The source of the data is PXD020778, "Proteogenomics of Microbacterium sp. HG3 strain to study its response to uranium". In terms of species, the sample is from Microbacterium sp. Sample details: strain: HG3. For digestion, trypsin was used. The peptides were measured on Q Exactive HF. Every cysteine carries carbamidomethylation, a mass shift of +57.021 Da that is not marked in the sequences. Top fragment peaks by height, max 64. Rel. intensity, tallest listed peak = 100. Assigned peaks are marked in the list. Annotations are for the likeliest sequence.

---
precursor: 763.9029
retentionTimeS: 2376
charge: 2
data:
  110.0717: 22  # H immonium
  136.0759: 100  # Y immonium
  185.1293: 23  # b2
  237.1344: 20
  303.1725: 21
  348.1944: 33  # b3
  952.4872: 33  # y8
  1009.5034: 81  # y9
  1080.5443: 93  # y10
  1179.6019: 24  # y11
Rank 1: IAYVAGPAELEHTR [90%]
Modified residues: none | Elemental formula: C68H107N19O21 | Calculated mass: 1525.7889 Da | Share of listed intensity explained: 91% | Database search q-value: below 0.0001 | Order not fixed by the main ion series: I1-A2, P7-R14